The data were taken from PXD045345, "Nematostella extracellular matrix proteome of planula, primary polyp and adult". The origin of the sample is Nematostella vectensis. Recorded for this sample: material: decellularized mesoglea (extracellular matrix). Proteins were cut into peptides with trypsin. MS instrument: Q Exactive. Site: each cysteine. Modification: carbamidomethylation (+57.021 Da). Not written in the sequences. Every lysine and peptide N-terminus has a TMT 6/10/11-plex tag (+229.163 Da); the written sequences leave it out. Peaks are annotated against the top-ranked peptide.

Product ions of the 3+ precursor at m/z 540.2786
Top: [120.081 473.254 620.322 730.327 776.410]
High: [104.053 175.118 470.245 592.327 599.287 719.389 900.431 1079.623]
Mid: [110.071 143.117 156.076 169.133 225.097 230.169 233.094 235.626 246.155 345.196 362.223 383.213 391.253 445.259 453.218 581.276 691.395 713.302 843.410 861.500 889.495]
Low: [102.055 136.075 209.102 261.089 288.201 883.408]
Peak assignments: Imm-E = 102.055; Imm-M = 104.053; Imm-H = 110.071; Imm-F = 120.081; y1+ = 175.118; int(HA) = 209.102; int(SH) = 225.097; intact tag = 230.169; int(ME-CO) = 233.094; y4++ = 235.626; y2+ = 246.155; int(ME) = 261.089; b1+ = 345.196; y3+ = 383.213; a2+ = 445.259; y4-NH3+ = 453.218; y4+ = 470.245; b2+ = 473.254; y5-H2O+ = 581.276; a3+ = 592.327; y5+ = 599.287; b3+ = 620.322; a4+ = 691.395; y6-NH3+ = 713.302; b4+ = 719.389; y6+ = 730.327; b5+ = 776.410; y7+ = 843.410; a6+ = 861.500; y8-NH3+ = 883.408; b6+ = 889.495; y8+ = 900.431
ID: DQFVGIMESHAR (99%)
Modifications: only the fixed ones
Molecular formula: C67[13C]4H112N19[15N]O21S
Theoretical neutral mass: 1617.8136 Da
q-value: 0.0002
Measured neutral mass: 1617.814 Da
Order not shown by the fragments: none